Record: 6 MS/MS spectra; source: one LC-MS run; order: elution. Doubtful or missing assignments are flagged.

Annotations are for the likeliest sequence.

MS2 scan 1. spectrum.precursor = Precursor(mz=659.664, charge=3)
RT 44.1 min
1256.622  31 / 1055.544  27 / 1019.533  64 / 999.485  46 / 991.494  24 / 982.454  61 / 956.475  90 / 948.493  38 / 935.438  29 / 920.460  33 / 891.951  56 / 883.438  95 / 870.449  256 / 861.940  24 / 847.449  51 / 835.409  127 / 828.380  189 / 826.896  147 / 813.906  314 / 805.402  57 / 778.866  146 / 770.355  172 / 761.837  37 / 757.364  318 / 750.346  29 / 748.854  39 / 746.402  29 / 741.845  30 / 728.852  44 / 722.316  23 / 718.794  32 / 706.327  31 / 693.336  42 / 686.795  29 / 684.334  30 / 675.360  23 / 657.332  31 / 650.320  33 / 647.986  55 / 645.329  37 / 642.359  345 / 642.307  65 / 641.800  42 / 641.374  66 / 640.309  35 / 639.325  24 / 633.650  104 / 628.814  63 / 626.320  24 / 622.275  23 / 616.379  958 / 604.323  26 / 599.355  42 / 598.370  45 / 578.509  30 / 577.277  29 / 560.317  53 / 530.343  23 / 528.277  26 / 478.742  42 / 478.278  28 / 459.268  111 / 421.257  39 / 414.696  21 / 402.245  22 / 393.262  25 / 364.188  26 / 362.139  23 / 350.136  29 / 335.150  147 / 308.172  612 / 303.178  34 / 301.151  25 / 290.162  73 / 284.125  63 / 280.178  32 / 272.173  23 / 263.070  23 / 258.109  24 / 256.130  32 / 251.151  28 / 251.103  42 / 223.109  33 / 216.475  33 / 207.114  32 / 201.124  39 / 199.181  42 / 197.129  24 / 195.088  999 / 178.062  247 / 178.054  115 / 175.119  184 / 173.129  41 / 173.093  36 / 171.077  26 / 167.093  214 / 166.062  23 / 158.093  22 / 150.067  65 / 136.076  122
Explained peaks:
- 175.119: y1
- 335.150: y2
- 577.277: y4
- 750.346: y12^2
- 778.866: y13^2
- 835.409: y14^2
- 891.951: y15^2
- 195.088: b2
- 308.172: b3
- 421.257: b4
- 478.278: b5
- 158.093: y1-NH3
- 982.454: y7-NH3
- 641.800: y10-NH3^2
- 706.327: y11-NH3^2
- 741.845: y12-NH3^2
- 770.355: y13-NH3^2
- 826.896: y14-NH3^2
- 883.438: y15-NH3^2
- 290.162: b3-H2O
- 167.093: a2
- 280.178: a3
- 393.262: a4
- 258.109: int GAE
- 301.151: int SNV
- 642.307: y10-NH3^2+i
Call: GHLIGAESNVK[Succinyl]GHLEC[Carbamidomethyl]R (prob. 80%)

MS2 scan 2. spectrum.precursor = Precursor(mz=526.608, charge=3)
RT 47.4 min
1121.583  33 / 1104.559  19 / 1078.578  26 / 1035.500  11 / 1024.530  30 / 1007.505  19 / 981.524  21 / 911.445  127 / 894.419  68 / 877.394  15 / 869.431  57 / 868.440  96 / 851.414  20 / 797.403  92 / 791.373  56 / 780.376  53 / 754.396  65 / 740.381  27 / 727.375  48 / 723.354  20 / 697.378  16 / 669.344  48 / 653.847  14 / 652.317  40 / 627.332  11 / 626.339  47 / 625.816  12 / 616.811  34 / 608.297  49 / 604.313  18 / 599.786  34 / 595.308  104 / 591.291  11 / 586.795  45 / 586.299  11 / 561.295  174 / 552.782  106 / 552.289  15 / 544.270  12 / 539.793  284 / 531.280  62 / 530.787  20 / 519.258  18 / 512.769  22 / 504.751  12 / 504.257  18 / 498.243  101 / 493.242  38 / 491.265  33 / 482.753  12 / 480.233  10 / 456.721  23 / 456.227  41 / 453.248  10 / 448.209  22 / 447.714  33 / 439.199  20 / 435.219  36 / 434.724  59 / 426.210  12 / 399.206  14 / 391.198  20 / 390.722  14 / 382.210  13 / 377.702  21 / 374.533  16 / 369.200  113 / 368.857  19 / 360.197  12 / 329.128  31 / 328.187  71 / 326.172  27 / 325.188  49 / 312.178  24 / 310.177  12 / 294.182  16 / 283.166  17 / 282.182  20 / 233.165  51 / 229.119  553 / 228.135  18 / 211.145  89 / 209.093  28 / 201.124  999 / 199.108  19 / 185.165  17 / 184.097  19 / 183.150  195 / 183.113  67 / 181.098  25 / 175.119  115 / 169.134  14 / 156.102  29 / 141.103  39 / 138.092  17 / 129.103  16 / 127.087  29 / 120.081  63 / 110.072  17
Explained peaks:
- 175.119: y1
- 312.178: y2
- 369.200: y3
- 498.243: y4
- 669.344: y5
- 740.381: y6
- 797.403: y7
- 399.206: y7^2
- 911.445: y8
- 456.227: y8^2
- 1024.530: y9
- 512.769: y9^2
- 1121.583: y10
- 561.295: y10^2
- 625.816: y11^2
- 229.119: b2
- 328.187: b3
- 480.233: y4-H2O
- 652.317: y5-NH3
- 326.172: y5-H2O^2
- 723.354: y6-NH3
- 780.376: y7-NH3
- 894.419: y8-NH3
- 447.714: y8-NH3^2
- 1007.505: y9-NH3
- 504.257: y9-NH3^2
- 1104.559: y10-NH3
- 552.289: y10-H2O^2
- 552.782: y10-NH3^2
- 616.811: y11-H2O^2
- 310.177: b3-H2O
- 201.124: a2
- 183.150: int PL-CO
- 211.145: int PL
- 228.135: int LN
- 325.188: int PLN
- 382.210: int PLNG
- 453.248: int PLNGA
- 110.072: imm H
Call: DLVEPLNGAK[Carbamyl]EGHR (prob. 90%)
Residues whose order the peaks leave open: D1-L2

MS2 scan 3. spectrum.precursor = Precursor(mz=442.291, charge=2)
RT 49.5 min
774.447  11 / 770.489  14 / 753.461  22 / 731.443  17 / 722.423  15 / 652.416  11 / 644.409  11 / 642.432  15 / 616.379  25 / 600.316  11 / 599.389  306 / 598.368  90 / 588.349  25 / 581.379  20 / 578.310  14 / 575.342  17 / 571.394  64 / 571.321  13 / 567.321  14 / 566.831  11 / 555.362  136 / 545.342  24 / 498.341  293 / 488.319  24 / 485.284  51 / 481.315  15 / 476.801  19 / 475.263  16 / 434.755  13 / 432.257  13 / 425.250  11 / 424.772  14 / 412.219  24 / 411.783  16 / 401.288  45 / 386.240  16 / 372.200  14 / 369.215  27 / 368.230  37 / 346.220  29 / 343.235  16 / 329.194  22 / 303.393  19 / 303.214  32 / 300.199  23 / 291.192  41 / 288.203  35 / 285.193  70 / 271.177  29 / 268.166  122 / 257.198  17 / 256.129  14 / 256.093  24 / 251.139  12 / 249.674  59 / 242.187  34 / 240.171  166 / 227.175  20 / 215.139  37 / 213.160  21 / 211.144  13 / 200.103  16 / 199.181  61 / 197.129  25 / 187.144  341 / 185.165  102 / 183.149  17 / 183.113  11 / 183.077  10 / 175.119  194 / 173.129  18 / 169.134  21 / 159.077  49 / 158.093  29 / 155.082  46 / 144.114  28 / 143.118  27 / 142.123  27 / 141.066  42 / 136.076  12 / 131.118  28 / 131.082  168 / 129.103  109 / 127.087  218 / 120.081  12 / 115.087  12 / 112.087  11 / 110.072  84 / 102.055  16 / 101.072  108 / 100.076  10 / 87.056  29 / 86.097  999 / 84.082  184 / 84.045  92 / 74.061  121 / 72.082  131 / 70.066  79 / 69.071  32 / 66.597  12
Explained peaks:
- 175.119: y1
- 288.203: y2
- 401.288: y3
- 498.341: y4
- 249.674: y4^2
- 599.389: y5
- 300.199: y5^2
- 770.489: y6
- 285.193: b2
- 386.240: b3
- 158.093: y1-NH3
- 271.177: y2-NH3
- 481.315: y4-NH3
- 581.379: y5-H2O
- 291.192: y5-H2O^2
- 753.461: y6-NH3
- 268.166: b2-NH3
- 368.230: b3-H2O
- 369.215: b3-NH3
- 257.198: a2
- 183.149: int PL-CO
- 199.181: int LI-CO
- 211.144: int PL
- 227.175: int LI
- 70.066: imm P
- 74.061: imm T
- 86.097: imm L/I
- 112.087: imm R-NH3
Call: LK[Carbamyl]TPLIR (prob. 90%)
Residues whose order the peaks leave open: none

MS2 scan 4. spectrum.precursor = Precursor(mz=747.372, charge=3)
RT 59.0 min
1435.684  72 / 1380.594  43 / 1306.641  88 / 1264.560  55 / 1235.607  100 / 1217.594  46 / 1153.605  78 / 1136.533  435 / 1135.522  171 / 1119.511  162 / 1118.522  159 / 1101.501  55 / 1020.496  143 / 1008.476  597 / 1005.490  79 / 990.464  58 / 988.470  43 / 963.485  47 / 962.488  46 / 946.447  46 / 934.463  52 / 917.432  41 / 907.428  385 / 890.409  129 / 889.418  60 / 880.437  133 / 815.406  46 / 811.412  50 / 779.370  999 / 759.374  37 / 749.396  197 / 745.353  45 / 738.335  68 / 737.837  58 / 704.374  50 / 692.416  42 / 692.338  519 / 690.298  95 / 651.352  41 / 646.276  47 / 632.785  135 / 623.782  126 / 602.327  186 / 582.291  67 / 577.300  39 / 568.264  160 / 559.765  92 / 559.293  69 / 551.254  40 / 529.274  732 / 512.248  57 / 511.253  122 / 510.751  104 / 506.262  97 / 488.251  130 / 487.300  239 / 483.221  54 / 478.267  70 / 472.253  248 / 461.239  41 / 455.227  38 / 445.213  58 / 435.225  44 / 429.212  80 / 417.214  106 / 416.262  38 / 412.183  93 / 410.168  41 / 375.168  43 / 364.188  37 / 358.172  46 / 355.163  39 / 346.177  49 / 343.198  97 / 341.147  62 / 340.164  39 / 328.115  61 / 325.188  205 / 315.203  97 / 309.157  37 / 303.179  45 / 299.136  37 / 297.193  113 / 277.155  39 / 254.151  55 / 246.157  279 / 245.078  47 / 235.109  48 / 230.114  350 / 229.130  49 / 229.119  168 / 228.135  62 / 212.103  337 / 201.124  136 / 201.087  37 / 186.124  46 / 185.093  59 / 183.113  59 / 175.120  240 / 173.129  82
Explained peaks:
- 175.120: y1
- 246.157: y2
- 472.253: y4
- 529.274: y5
- 692.338: y6
- 779.370: y7
- 907.428: y8
- 1008.476: y9
- 1136.533: y10
- 1235.607: y11
- 1306.641: y12
- 1435.684: y13
- 230.114: b3
- 343.198: b4
- 506.262: b5
- 577.300: b6
- 934.463: b9
- 229.130: y2-NH3
- 358.172: y3-NH3
- 455.227: y4-NH3
- 512.248: y5-NH3
- 889.418: y8-H2O
- 890.409: y8-NH3
- 445.213: y8-H2O^2
- 990.464: y9-H2O
- 1118.522: y10-H2O
- 1119.511: y10-NH3
- 559.765: y10-H2O^2
- 1217.594: y11-H2O
- 212.103: b3-H2O
- 325.188: b4-H2O
- 488.251: b5-H2O
- 559.293: b6-H2O
- 917.432: b9-NH3
- 988.470: b10-NH3
- 315.203: a4
- 478.267: a5
- 173.129: int SL-CO
- 183.113: int SL-H2O
- 201.087: int EA
- 201.124: int SL
- 228.135: int VQ
- 235.109: int YA
- 277.155: int LY
- 346.177: int SLY-H2O
- 355.163: int GPEA
- 364.188: int SLY
- 429.212: int AGK[Carbamyl]E
- 435.225: int ASLY
Call: AASLYAGK[Carbamyl]EAVQTQSYGPEAR (prob. 90%)
Residues whose order the peaks leave open: A1-S3, G7-K8, P18-E19

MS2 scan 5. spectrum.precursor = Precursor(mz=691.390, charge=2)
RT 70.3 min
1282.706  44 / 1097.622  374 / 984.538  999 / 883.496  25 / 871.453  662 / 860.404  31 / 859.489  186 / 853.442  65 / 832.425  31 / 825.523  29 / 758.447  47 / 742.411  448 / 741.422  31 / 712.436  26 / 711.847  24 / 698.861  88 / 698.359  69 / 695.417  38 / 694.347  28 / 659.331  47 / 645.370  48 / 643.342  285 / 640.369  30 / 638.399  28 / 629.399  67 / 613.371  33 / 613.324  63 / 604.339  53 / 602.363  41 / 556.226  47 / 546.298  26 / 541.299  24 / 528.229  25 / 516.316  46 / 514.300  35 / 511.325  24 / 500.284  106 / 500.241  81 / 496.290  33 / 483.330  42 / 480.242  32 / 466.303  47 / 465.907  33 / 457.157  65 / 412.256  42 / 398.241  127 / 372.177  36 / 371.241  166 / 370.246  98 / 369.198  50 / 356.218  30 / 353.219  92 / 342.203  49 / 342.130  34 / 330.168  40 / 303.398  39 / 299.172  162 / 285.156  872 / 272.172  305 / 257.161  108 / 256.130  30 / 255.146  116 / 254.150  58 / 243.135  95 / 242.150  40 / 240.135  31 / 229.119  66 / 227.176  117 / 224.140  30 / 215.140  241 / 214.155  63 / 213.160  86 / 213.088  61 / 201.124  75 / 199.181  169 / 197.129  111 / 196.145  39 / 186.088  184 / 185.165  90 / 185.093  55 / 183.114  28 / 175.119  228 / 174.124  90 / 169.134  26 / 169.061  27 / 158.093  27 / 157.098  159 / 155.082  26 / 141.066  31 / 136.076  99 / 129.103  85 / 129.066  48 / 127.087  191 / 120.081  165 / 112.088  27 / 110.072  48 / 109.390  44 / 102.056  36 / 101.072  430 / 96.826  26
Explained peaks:
- 175.119: y1
- 272.172: y2
- 371.241: y3
- 514.300: y4
- 643.342: y5
- 742.411: y6
- 871.453: y7
- 984.538: y8
- 1097.622: y9
- 1282.706: y11
- 157.098: b2
- 285.156: b3
- 398.241: b4
- 511.325: b5
- 640.369: b6
- 158.093: y1-NH3
- 255.146: y2-NH3
- 496.290: y4-H2O
- 853.442: y7-H2O
- 604.339: y10-H2O^2
- 129.103: a2
- 257.161: a3
- 370.246: a4
- 483.330: a5
- 169.134: int VP-CO
- 186.088: int GQ
- 197.129: int VP
- 199.181: int IL-CO
- 201.124: int EV-CO
- 214.155: int QI-CO
- 215.140: int LE-CO
- 227.176: int IL
- 229.119: int EV
- 242.150: int QI
- 243.135: int LE
- 299.172: int GQI
- 342.203: int LEV
- 356.218: int ILE
- 372.177: int VEE[Methyl]
- 412.256: int GQIL
- 101.072: imm Q
- 102.056: imm E
- 112.088: imm R-NH3
Call: VGQILEVEE[Methyl]VPR (prob. 65%); VGQILEVE[Methyl]EVPR (prob. 25%)

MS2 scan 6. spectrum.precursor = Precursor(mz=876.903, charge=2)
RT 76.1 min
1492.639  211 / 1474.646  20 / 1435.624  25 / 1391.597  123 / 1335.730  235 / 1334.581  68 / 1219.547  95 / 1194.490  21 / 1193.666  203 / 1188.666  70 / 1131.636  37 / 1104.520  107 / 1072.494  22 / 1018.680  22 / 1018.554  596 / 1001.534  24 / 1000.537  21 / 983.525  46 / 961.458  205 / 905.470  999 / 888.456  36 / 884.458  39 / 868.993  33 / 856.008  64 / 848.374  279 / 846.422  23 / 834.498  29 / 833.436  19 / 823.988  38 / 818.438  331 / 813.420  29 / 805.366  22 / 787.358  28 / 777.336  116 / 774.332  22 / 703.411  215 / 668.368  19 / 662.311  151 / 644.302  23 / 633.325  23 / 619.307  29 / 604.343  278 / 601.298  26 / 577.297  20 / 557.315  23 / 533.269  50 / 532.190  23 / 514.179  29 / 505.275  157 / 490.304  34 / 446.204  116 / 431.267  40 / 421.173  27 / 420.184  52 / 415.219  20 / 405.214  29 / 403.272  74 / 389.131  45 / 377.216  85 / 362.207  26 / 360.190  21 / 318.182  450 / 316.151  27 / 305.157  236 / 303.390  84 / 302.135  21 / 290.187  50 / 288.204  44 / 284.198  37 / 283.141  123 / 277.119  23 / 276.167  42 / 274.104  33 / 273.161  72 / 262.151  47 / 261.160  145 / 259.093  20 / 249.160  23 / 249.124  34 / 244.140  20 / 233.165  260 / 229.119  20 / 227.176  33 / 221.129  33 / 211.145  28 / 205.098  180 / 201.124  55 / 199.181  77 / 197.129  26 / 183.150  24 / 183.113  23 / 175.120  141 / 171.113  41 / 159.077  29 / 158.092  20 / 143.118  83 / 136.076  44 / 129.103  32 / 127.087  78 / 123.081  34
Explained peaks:
- 175.120: y1
- 262.151: y2
- 619.307: y5
- 805.366: y7
- 1104.520: y9
- 1219.547: y10
- 1334.581: y11
- 1391.597: y12
- 1492.639: y13
- 261.160: b2
- 362.207: b3
- 158.092: y1-NH3
- 244.140: y2-H2O
- 601.298: y5-H2O
- 787.358: y7-H2O
- 233.165: a2
Call: IFTGDDE[Carbamidomethyl]LADELDSR (prob. 70%)

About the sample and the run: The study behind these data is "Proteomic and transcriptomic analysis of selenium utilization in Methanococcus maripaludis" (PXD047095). Sample organism: Methanococcus maripaludis. Experimental condition: strain: JJ (DSM 2067); genome: CP026606; material: cells; medium: McSe medium. The digestion used trypsin. The instrument in this experiment was Q Exactive; ions were fragmented by HCD.